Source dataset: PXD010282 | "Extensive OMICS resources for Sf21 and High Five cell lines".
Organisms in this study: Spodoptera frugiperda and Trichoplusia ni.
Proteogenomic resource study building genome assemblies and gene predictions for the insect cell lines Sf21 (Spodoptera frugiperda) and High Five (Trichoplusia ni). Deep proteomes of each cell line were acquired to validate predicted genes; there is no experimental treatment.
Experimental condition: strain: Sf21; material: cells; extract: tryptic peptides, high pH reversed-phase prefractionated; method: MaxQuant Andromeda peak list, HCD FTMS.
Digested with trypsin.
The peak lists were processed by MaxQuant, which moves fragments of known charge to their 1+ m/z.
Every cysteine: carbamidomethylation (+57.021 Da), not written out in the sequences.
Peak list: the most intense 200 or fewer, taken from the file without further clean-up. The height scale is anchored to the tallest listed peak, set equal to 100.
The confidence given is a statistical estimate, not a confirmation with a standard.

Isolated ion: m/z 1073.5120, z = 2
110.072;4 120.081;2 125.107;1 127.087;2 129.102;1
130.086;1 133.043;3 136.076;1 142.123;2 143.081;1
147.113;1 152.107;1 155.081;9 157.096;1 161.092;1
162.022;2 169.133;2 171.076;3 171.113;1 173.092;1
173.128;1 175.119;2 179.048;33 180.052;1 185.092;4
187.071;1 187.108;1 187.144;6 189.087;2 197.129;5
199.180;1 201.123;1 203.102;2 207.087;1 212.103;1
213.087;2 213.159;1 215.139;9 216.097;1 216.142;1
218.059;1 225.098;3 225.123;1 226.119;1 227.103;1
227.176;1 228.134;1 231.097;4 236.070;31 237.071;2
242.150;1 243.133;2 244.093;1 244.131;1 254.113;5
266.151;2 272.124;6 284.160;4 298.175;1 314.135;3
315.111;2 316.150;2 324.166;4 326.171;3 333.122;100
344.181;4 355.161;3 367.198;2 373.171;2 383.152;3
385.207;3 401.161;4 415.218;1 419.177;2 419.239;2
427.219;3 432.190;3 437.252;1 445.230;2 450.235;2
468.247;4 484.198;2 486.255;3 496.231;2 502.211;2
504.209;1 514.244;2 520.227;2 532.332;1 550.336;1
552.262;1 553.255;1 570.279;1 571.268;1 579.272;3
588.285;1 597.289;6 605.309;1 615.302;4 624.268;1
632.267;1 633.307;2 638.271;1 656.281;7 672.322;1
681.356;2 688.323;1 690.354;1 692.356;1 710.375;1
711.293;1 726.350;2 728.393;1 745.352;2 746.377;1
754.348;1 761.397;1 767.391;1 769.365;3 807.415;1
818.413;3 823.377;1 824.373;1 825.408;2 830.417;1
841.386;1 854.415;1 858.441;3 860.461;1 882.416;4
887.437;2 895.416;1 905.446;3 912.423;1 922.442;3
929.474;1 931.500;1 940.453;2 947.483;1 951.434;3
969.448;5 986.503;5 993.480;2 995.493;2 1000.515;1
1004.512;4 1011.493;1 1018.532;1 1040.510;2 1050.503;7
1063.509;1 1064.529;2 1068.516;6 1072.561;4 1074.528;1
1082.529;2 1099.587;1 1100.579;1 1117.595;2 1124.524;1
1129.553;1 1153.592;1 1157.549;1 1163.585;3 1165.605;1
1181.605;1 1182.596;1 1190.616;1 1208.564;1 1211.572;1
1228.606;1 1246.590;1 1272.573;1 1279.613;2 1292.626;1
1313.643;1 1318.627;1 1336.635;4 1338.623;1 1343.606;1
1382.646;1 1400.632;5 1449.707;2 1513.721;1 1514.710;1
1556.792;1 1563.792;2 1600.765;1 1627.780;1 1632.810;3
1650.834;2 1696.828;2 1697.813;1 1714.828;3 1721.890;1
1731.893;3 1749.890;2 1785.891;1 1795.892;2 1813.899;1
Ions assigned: {"179.048": "y1", "236.070": "y2", "333.122": "y3", "432.190": "y4", "656.281": "y6", "769.365": "y7", "1157.549": "y10", "579.272": "y10++", "1272.573": "y11", "1343.606": "y12", "1400.632": "y13", "1513.721": "y14", "215.139": "b2", "633.307": "b6", "1714.828": "b16", "1813.899": "b17", "218.059": "y2-H2O", "315.111": "y3-H2O", "638.271": "y6-H2O", "993.480": "y9-NH3", "1208.564": "y11-CH4SO", "1279.613": "y12-CH4SO", "1336.635": "y13-CH4SO", "1449.707": "y14-CH4SO", "197.129": "b2-H2O", "284.160": "b3-H2O", "385.207": "b4-H2O", "486.255": "b5-H2O", "615.302": "b6-H2O", "1313.643": "b13-CH4SO", "1563.792": "b15-CH4SO", "1650.834": "b16-CH4SO", "1696.828": "b16-H2O", "1749.890": "b17-CH4SO", "1795.892": "b17-H2O", "187.144": "a2", "605.309": "a6", "1785.891": "a17", "127.087": "PG-CO internal", "155.081": "PG internal", "161.092": "TS-CO internal", "171.076": "TS-H2O internal", "171.113": "LG internal", "185.092": "TT-H2O internal", "187.071": "AD internal", "187.108": "SV internal", "189.087": "TS internal", "199.180": "LL-CO internal", "203.102": "TT internal", "207.087": "HS-H2O internal", "213.087": "TE-H2O internal", "225.098": "HS internal", "225.123": "EL-H2O internal", "227.176": "LL internal", "231.097": "TE internal", "242.150": "QL internal", "243.133": "EL internal", "244.093": "GAD internal", "324.166": "HSV internal", "326.171": "TEL-H2O internal", "344.181": "TEL internal", "419.177": "STTE internal", "437.252": "LHSV internal", "445.230": "TTEL internal", "504.209": "DM(+15.99)QL internal", "110.072": "imm H", "133.043": "imm C(cam)", "180.052": "y1 iso1", "216.142": "b2 iso1", "237.071": "y2 iso1", "1514.710": "y14 iso1", "1697.813": "b16-H2O iso1"}
Peptide matches:
1) LTSTTELGADM(+15.99)QLLHSVPGC, confident
PTMs: oxidation on M11; Chemical formula: C89H148N24O33S2; Theoretical neutral mass: 2145.0082 Da; Mass error: +0.6 ppm; Explained intensity: 60%; Bonds covered: 12 of 19; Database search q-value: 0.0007; Protein match: Protein phosphatase methylesterase 1 (LOC118278094, A0A2H1X4G4); Residues: 394-413; Measured neutral mass: 2145.009 Da; Stretches of unproven order: L1-T2, S3-E6, M11-L13, H15-S16